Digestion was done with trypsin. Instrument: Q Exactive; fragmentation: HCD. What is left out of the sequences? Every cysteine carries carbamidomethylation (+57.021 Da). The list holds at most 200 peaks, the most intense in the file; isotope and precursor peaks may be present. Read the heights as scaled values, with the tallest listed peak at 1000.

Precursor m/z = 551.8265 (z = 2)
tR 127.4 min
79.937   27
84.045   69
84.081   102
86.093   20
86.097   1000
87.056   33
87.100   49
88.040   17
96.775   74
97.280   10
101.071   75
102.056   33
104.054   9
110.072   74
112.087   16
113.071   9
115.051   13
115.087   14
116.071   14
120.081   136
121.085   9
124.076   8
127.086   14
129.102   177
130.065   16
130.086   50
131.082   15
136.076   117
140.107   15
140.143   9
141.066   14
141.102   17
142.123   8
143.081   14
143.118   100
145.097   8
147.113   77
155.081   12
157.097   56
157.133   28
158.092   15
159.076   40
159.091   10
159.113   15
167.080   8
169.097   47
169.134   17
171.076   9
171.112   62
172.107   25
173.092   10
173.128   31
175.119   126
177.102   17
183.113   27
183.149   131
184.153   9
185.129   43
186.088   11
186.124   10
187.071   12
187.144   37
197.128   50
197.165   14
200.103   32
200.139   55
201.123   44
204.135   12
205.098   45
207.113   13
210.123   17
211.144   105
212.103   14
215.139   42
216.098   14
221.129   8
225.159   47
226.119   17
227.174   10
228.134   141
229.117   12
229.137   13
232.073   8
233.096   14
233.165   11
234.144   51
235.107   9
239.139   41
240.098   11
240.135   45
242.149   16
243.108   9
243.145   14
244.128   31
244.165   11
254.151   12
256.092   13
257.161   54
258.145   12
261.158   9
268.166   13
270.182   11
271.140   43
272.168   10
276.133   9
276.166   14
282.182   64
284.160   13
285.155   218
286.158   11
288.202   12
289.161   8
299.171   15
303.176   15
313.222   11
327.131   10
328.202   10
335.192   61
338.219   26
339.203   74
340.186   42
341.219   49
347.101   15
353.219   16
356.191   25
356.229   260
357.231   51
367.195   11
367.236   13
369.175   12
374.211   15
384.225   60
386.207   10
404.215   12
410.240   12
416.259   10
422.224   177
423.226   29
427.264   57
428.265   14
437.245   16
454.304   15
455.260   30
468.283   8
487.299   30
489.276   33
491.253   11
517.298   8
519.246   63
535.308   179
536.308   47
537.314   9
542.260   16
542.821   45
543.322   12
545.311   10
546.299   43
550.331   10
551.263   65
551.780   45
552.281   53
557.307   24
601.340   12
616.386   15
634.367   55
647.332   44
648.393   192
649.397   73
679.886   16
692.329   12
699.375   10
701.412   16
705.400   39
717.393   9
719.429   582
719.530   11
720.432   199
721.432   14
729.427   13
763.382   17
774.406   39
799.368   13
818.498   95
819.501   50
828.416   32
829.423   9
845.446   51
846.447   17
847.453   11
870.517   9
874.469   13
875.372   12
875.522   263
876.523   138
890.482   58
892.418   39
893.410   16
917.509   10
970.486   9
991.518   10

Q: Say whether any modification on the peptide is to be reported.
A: No modifications to list.

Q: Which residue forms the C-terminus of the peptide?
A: Lysine, K.

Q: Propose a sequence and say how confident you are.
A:
1. GGLGVAIISTSK	0.99

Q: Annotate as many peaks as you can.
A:
  147.113 y1
  234.144 y2
  335.192 y3
  422.224 y4
  535.308 y5
  648.393 y6
  719.429 y7
  818.498 y8
  875.522 y9
  115.051 b2
  228.134 b3
  285.155 b4
  384.225 b5
  455.260 b6
  129.102 y1-H2O
  130.086 y1-NH3
  404.215 y4-H2O
  517.298 y5-H2O
  701.412 y7-H2O
  210.123 b3-H2O
  437.245 b6-H2O
  87.056 a2
  200.139 a3
  257.161 a4
  356.229 a5
  427.264 a6
  542.821 parent-H2O^2+
  143.118 int. GL-CO
  157.097 int. GV
  157.133 int. AI-CO
  171.112 int. GL
  173.128 int. IS-CO
  183.113 int. IS-H2O
  185.129 int. AI
  201.123 int. IS
  227.174 int. II
  270.182 int. LGV
  341.219 int. LGVA
  84.081 Imm-K-NH3
  86.097 Imm-L/I
  87.100 Imm-L/I iso1
  229.137 b3 iso1
  286.158 b4 iso1
  357.231 a5 iso1
  423.226 y4 iso1
  428.265 a6 iso1
  536.308 y5 iso1
  537.314 y5 iso2
  543.322 parent-H2O^2+ iso1
  649.397 y6 iso1
  720.432 y7 iso1
  721.432 y7 iso2
  819.501 y8 iso1
  876.523 y9 iso1

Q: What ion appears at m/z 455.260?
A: m/z 455.260 is b6: the first 6 residues (GGLGVA), charge 1+.

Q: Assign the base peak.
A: Ion: Imm-L/I. m/z: 86.097. Corresponds to the immonium ion of leucine or isoleucine.

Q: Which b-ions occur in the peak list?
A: b2, b3, b4, b5 and b6.

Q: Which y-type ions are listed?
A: y1, y2, y3, y4, y5, y6, y7, y8 and y9.